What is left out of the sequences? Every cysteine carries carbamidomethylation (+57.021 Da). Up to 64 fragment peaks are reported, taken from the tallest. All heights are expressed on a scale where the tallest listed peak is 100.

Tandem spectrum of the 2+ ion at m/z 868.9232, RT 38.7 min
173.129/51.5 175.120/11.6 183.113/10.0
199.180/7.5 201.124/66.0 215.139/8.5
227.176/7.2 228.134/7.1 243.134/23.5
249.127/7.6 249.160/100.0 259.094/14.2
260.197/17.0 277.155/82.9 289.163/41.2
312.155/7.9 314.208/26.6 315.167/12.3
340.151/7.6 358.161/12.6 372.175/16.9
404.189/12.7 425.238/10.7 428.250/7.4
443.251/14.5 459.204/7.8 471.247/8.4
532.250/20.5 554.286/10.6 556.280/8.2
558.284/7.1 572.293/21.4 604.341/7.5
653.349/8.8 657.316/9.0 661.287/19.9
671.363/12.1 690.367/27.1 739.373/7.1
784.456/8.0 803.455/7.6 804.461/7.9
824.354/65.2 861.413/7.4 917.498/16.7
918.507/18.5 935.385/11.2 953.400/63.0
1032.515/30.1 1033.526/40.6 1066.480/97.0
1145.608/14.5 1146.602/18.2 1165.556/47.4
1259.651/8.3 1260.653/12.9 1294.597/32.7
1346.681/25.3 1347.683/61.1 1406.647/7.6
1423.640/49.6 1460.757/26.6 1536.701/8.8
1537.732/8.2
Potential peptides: {"SLIEEVLEYEQDNR": "secure, 99%"}
Formula: C74H117N19O29; Calculated mass: 1735.8265 Da; Precursor mass error: +3.1 ppm; Cleavages seen: 12 of 13; Neutral mass: 1735.832 Da
Explained peaks:
a2+ 173.13
y1+ 175.12
b2-H2O+ 183.11
int LI-CO 199.18
b2+ 201.12
int IE-CO 215.14
int LI 227.18
int IE 243.13
int EE 259.09
y2+ 289.16
b3+ 314.21
int EEV-H2O 340.15
int EEV 358.16
int IEE 372.18
y3+ 404.19
b4-H2O+ 425.24
b4+ 443.25
int IEEV 471.25
y4+ 532.25
b5-H2O+ 554.29
b5+ 572.29
b6-H2O+ 653.35
y5+ 661.29
b6+ 671.36
b7+ 784.46
y6+ 824.35
y7-H2O+ 935.39
y7+ 953.40
y8+ 1066.48
y9+ 1165.56
y10+ 1294.60
y11+ 1423.64
Looks chimeric with: LYISNLDNISDDILK/2 at m/z 868.46, with y2+ 260.20, b2+ 277.16, y6+ 690.37, y7+ 803.46, y8+ 917.50, y10+ 1145.61, y11+ 1259.65, y12+ 1346.68

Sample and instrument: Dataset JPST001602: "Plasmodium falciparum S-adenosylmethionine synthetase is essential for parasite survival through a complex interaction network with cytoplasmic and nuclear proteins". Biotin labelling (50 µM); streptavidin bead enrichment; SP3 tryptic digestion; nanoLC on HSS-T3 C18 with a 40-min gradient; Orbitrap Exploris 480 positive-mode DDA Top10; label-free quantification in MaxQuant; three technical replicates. Conditions of this sample: organism: Plasmodium falciparum; strain: NF54; extract: streptavidin pull-down of biotinylated proteins; method: nanoLC-MS/MS Orbitrap Exploris 480 DDA positive mode. Cleaved with trypsin. Fragmentation method: HCD.